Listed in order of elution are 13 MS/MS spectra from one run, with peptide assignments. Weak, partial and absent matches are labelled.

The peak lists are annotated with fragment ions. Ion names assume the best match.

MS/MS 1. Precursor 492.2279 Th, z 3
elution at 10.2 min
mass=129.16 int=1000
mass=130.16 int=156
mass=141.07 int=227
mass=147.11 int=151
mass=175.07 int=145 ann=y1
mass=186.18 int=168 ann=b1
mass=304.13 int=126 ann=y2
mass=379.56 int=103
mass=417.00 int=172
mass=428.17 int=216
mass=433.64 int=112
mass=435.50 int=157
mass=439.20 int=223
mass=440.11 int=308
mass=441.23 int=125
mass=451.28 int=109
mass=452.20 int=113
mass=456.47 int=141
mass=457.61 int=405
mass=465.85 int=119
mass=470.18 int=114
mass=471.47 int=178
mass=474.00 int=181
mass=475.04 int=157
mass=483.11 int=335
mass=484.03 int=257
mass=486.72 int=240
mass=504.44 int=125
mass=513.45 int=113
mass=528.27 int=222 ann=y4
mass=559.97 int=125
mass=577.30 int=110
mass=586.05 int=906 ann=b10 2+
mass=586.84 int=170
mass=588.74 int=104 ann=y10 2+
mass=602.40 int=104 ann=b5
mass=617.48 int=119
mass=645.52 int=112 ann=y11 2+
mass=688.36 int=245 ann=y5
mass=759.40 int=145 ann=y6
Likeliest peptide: (+57.02)-KLDSTNAC(+57.02)SHER 70%; else none of these 30%

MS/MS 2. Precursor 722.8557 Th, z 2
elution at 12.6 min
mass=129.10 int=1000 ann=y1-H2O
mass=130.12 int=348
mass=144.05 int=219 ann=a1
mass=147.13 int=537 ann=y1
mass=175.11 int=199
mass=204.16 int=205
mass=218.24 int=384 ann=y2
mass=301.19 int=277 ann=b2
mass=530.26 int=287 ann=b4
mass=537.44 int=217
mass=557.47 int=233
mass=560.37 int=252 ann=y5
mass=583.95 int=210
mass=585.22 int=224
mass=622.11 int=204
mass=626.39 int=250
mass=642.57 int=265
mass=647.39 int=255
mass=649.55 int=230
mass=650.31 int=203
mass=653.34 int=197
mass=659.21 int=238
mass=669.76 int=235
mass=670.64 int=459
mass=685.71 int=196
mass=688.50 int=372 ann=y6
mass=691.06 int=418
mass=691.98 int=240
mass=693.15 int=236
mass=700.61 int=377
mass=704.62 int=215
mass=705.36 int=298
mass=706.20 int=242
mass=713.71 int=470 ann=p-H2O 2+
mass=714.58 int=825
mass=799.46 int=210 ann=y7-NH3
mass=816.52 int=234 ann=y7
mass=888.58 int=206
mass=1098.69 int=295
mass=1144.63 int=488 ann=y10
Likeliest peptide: (+57.02)-NENDVQKNDIAK 70%; else none of these 30%

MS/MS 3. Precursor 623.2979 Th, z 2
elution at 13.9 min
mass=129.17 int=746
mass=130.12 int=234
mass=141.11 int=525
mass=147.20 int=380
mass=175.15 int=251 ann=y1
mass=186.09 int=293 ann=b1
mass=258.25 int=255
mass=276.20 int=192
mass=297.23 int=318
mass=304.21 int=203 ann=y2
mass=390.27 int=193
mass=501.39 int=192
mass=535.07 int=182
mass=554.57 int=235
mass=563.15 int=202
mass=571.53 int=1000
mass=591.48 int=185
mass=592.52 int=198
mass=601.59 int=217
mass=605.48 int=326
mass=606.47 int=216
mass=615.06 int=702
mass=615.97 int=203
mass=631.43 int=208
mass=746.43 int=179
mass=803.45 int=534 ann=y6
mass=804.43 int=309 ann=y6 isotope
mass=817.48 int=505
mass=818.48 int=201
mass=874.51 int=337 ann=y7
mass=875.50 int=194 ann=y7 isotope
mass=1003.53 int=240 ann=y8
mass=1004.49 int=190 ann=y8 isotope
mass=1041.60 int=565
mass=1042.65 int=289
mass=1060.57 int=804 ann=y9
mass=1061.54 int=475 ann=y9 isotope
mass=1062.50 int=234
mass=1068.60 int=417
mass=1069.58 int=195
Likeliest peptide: (+57.02)-KGEAPC(+57.02)LEER 45%; else KGE(+57.02)APC(+57.02)LEER 15%; else K(+57.02)GEAPC(+57.02)LEER 10%; else none of these 30%

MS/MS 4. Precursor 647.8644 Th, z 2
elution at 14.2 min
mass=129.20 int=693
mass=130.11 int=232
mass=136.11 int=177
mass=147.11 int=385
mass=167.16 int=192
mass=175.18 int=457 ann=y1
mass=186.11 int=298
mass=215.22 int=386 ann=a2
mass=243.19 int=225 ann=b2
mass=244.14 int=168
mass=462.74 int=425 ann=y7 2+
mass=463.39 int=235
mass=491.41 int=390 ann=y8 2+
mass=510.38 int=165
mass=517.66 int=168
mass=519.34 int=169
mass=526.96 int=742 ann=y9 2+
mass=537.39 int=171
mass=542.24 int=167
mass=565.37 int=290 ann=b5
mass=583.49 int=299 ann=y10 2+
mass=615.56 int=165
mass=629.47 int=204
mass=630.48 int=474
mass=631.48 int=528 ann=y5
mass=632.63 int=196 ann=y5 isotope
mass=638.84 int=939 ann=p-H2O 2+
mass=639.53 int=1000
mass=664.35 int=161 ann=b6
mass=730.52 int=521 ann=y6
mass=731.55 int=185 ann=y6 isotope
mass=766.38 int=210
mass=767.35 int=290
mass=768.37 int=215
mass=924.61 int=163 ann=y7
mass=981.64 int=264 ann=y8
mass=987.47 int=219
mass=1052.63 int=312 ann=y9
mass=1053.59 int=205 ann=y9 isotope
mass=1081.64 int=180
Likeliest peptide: ELAGH(+57.02)VTNLKR 90%

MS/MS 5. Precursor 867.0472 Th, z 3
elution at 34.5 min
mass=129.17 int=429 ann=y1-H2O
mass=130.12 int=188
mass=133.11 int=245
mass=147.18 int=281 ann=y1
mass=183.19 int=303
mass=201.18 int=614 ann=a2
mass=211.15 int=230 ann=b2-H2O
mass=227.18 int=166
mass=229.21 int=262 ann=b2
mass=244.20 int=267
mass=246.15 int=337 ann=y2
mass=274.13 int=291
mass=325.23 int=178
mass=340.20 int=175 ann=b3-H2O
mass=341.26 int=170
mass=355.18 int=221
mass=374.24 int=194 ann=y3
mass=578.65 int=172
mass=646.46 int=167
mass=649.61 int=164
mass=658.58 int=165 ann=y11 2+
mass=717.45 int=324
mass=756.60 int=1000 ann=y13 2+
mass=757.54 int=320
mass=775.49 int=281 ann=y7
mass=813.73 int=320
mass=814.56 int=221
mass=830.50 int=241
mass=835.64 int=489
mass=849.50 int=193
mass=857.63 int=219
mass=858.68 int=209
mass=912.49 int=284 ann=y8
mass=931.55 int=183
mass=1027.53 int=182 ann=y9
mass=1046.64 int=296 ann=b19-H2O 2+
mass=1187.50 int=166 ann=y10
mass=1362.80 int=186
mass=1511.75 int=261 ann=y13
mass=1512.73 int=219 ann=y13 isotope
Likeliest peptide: EVEDQGGVC(+57.02)IPVQC(+57.02)DHGNDDQVK isolated at M+1 99%

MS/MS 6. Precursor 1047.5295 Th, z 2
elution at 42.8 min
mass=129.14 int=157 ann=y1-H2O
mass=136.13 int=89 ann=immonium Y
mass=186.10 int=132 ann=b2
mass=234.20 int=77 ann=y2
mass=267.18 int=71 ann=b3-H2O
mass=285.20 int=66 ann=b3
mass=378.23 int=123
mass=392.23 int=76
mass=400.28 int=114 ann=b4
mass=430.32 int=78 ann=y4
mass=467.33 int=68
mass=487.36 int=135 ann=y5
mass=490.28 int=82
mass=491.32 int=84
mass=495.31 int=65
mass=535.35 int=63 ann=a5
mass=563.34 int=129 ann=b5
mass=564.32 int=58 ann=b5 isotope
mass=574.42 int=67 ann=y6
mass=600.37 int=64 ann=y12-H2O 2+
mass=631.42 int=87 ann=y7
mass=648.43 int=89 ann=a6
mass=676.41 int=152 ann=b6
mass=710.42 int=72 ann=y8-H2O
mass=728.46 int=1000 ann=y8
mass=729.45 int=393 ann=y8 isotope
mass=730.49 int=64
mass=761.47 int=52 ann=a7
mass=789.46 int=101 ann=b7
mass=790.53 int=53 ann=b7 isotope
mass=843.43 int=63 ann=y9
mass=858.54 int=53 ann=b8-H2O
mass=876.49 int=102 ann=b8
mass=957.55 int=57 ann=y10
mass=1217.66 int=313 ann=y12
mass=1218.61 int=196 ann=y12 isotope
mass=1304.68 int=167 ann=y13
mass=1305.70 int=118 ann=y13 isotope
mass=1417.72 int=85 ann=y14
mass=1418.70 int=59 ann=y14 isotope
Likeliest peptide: GKVDYILSPYNDPGSGPVSK isolated at M+1 99%

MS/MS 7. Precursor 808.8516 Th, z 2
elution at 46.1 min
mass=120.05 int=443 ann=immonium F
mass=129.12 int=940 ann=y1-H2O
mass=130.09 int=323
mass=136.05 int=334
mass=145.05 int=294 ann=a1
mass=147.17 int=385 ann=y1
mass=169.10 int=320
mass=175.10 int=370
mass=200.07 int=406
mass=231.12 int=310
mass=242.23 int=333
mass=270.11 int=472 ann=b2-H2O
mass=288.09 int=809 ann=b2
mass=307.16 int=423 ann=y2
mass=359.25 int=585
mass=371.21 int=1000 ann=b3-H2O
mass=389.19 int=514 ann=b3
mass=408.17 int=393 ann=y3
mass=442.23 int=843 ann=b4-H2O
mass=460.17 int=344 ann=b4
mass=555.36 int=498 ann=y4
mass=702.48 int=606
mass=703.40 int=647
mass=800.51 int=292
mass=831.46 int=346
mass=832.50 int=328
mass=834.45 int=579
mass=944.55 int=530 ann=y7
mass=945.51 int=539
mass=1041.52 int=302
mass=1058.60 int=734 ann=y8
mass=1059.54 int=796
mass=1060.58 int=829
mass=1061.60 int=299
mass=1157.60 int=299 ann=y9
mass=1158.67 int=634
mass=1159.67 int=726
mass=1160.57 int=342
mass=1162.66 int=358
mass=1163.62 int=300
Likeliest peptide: (+57.02)-DDTAVNNFQFTC(+57.02)K 50%; else DD(+57.02)TAVNNFQFTC(+57.02)K 10%; else D(+57.02)DTAVNNFQFTC(+57.02)K 10%; else none of these 30%

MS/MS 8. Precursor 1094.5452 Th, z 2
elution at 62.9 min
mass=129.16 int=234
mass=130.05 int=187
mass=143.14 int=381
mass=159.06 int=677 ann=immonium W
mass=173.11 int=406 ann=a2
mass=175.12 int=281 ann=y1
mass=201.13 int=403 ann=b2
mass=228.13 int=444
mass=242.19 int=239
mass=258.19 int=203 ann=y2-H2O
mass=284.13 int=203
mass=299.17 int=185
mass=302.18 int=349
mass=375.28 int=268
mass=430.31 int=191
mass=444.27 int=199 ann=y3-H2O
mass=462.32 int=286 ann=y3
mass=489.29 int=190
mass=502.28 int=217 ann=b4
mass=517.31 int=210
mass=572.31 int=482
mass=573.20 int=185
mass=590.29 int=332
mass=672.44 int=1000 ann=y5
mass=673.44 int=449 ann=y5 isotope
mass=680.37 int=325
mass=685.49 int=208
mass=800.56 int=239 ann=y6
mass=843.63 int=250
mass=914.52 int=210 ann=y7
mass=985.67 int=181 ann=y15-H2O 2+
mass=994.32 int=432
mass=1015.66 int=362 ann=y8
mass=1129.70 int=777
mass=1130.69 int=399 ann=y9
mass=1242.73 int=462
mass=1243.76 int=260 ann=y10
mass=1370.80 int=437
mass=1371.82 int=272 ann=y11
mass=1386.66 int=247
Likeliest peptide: TVWDWEQLN(+0.98)TNKPIWTR 50%; else TVWDWEQ(+0.98)LNTNKPIWTR 40%

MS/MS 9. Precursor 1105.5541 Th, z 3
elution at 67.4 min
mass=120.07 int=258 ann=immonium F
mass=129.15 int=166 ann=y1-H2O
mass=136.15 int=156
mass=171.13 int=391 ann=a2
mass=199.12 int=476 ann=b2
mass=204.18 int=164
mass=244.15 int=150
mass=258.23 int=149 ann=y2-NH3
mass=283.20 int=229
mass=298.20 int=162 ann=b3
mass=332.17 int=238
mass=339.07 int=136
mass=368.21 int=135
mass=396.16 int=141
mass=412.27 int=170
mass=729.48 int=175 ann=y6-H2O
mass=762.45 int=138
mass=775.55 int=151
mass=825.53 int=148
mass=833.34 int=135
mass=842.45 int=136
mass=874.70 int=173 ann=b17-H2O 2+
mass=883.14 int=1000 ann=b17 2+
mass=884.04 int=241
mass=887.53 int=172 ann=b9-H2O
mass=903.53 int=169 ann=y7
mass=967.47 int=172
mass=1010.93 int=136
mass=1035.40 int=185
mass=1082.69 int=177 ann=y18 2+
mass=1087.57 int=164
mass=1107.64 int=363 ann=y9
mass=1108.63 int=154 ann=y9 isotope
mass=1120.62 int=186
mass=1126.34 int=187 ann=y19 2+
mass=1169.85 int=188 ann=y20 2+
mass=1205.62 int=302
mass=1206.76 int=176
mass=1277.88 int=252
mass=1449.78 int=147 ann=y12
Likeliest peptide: VVVSNDFGSASSTC(+57.02)QLLVNEVGFRPVFEQK isolated at M+1 80%; else none of these 20%

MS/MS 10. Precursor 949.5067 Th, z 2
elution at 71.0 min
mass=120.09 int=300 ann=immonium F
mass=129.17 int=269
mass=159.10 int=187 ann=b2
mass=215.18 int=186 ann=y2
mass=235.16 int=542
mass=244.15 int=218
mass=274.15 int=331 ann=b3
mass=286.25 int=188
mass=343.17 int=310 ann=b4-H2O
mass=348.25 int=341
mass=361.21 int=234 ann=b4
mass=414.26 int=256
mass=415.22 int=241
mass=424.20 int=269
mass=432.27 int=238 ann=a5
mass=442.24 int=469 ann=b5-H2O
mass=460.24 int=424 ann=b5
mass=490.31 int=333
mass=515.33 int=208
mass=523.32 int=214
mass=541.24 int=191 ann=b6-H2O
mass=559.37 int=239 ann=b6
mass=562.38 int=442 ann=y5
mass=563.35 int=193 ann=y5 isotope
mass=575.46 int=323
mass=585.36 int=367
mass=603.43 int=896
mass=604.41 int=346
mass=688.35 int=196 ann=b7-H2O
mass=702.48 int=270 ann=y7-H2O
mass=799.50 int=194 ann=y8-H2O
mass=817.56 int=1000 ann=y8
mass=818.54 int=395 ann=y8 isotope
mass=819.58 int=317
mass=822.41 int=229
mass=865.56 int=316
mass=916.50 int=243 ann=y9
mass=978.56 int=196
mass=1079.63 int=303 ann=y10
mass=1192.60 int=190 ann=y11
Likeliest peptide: TGDSVVFIYVPGTPHLPV 99%

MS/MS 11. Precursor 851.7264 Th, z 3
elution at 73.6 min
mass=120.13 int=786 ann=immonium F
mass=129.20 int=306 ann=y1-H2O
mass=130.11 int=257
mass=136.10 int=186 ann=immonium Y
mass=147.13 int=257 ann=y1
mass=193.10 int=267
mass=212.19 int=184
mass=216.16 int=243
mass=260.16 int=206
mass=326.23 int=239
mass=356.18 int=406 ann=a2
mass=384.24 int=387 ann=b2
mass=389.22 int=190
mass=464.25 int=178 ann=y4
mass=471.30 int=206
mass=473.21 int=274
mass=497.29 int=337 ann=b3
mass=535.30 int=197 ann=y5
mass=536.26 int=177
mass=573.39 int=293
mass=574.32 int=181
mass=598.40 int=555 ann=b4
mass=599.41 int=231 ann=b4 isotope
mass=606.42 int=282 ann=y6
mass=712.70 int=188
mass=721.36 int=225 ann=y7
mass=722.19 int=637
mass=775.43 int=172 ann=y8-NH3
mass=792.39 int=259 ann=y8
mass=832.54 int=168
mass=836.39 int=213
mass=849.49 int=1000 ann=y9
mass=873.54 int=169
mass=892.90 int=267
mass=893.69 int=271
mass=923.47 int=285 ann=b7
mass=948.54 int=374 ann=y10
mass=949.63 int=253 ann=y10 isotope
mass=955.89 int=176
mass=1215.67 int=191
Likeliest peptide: (+57.02)-YYLTPVEFFSGDEVGADAADTTK 70%; else none of these 30%

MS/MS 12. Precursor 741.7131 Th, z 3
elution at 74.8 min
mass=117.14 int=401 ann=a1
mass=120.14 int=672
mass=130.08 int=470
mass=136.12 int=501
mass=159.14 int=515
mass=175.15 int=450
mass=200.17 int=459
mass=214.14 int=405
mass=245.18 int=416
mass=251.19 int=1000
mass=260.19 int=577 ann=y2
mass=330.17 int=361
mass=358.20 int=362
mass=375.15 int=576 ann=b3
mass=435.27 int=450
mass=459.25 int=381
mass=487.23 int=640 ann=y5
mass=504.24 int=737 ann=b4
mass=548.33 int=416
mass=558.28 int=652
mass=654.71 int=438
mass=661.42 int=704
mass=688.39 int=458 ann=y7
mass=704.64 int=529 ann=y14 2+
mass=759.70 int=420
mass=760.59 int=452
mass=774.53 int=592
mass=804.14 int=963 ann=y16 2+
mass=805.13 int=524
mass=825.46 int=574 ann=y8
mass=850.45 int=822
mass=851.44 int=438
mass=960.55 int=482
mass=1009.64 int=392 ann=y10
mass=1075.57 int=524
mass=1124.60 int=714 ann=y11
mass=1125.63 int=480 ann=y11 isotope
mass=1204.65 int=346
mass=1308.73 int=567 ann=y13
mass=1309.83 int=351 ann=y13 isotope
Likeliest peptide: (+57.02)-SDDELAQVAIDALHNSVGALK 55%; else SDD(+57.02)ELAQVAIDALHNSVGALK 10%; else none of these 35%

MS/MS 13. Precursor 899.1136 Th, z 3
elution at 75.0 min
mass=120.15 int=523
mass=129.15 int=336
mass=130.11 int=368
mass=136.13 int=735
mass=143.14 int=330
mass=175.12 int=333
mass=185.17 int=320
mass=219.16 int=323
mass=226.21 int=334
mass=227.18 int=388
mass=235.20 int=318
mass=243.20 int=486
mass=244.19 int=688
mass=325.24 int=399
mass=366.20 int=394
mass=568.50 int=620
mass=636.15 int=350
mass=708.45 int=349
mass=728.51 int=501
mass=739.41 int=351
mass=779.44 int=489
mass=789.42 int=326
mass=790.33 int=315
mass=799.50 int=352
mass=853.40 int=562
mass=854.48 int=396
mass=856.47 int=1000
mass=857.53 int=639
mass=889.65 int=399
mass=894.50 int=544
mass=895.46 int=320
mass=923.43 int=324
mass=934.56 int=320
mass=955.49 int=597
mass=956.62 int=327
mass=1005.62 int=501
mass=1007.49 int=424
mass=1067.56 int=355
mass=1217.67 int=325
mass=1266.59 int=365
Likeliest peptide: no peptide assigned

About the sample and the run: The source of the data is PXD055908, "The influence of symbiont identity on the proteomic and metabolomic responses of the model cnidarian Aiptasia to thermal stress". Sample species: Exaiptasia diaphana. The study asks how the identity of the dinoflagellate symbiont (native Breviolum minutum versus non-native Symbiodinium microadriaticum or Durusdinium trenchii) shapes the host proteome and metabolome response of the anemone Aiptasia to heat stress. Inoculated anemones were kept at control temperature or ramped to 32 °C, with 5 replicate jars per symbiont and temperature, and the host fraction was analysed. Conditions of this sample: material: host tissue fraction (symbionts removed). Digested with trypsin. Peptides were fragmented with HCD and the spectra were recorded on Orbitrap Fusion Lumos. MS2 resolution: low (0.5 m/z tolerance).